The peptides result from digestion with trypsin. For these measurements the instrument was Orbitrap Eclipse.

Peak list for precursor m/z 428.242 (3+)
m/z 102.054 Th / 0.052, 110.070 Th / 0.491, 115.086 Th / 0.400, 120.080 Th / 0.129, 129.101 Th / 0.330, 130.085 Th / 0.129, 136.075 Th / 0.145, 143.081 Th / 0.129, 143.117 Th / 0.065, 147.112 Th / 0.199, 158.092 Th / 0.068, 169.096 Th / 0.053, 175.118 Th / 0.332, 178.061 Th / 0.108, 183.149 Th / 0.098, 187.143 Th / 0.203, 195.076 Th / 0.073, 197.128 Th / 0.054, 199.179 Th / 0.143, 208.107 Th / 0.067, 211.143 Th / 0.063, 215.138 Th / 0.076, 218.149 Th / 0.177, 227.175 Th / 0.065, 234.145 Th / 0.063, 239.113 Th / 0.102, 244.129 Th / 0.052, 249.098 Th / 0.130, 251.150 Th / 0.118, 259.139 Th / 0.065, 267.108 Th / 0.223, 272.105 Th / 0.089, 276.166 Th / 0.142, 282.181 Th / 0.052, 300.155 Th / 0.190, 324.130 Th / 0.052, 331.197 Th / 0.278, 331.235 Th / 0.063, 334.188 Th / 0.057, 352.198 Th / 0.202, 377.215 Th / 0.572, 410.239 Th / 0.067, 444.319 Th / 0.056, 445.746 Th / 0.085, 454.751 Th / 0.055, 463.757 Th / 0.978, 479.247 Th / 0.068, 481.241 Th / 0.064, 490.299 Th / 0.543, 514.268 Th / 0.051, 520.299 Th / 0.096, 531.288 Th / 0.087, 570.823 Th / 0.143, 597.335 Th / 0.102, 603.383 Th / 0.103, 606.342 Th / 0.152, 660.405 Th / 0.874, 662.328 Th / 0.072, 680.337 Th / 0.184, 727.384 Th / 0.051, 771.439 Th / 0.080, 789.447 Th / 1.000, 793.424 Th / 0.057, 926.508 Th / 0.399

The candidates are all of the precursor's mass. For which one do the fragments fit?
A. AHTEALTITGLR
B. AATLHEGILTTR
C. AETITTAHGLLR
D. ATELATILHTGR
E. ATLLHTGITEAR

Answer: B
Ion matches (b and y): 3 for A, 16 for B, 2 for C, 2 for D and 2 for E.

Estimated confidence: secure, 99%
Interpreted peaks: 102.054 is Imm-E | 110.070 is Imm-H | 115.086 is a2+ | 143.081 is b2+ | 158.092 is y1-NH3+ | 175.118 is y1+ | 187.143 is internal-TL-CO | 197.128 is internal-TL-H2O | 199.179 is internal-IL-CO | 215.138 is internal-TL | 227.175 is internal-IL | 239.113 is internal-HE-CO | 244.129 is b3+ | 249.098 is internal-HE-H2O | 251.150 is internal-LH | 259.139 is y2-NH3+ | 267.108 is internal-HE | 276.166 is y2+ | 300.155 is internal-EGI | 324.130 is internal-HEG | 334.188 is internal-TLH-H2O | 352.198 is internal-TLH | 377.215 is y3+ | 454.751 is y8-H2O++ | 463.757 is y8++ | 481.241 is internal-TLHE | 490.299 is y4+ | 520.299 is y9++ | 570.823 is y10++ | 597.335 is y11-H2O++ | 603.383 is y5+ | 606.342 is y11++ | 660.405 is y6+ | 662.328 is b7-H2O+ | 680.337 is b7+ | 771.439 is y7-H2O+ | 789.447 is y7+ | 793.424 is b8+ | 926.508 is y8+